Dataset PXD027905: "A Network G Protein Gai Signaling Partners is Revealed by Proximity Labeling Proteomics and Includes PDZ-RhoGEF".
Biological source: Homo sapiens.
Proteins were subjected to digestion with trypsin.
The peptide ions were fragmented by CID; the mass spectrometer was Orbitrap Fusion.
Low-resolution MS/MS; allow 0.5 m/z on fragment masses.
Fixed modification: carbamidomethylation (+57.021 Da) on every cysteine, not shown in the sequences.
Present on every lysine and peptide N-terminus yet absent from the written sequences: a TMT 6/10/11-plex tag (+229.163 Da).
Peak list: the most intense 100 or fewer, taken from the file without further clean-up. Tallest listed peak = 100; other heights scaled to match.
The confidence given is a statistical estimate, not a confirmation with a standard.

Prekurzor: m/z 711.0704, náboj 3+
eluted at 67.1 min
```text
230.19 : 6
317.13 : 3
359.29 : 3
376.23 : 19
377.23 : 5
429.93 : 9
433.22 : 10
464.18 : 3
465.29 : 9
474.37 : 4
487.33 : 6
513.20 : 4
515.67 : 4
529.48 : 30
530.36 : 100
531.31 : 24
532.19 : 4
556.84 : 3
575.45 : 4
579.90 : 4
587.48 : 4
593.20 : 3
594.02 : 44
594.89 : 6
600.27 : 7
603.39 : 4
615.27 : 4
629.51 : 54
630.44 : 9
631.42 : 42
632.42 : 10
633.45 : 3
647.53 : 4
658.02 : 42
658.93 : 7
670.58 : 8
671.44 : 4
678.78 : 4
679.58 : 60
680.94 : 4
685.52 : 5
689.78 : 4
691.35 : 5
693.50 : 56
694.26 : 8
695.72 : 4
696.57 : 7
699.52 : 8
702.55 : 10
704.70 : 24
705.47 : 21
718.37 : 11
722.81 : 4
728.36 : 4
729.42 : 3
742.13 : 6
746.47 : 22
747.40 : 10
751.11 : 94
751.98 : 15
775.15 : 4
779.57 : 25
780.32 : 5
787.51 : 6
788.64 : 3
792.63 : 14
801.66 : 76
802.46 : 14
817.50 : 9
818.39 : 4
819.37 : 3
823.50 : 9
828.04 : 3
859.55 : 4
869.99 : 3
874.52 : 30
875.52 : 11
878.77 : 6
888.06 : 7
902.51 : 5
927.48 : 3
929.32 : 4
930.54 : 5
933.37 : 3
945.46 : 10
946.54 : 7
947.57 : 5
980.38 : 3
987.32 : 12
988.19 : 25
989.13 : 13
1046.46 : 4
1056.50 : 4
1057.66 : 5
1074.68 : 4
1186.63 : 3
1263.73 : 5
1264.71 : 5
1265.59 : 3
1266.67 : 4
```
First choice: KEAAAQEAGADTPGK
Estimated confidence: 0.99
Alternatives: -
Mods: only the fixed ones
Intensity explained: 61%
Bond coverage: 13 of 14
Taxon: Homo sapiens
Fragment assignments: 376.23 = y1 +K | 433.22 = y2 +G | 530.36 = y3 +P | 631.42 = y4 +T | 746.47 = y5 +D | 817.50 = y6 +A | 874.52 = y7 +G | 945.46 = y8 +A | 1074.68 = y9 +E | 587.48 = b1 +K | 787.51 = b3 +EA | 429.93 = b4++ +A | 465.29 = b5++ +A | 1057.66 = b6 +Q | 529.48 = b6++ | 1186.63 = b7 +E | 594.02 = b7++ | 629.51 = b8++ +A | 658.02 = b9++ +G | 693.50 = b10++ +A | 751.11 = b11++ +D | 801.66 = b12++ +T | 792.63 = b12-H2O++ | 699.52 = y13-H2O++ or b2-NH3 | 377.23 = y1 13C | 531.31 = y3 13C | 632.42 = y4 13C | 747.40 = y5 13C | 788.64 = b3 13C | 818.39 = y6 13C | 875.52 = y7 13C | 946.54 = y8 13C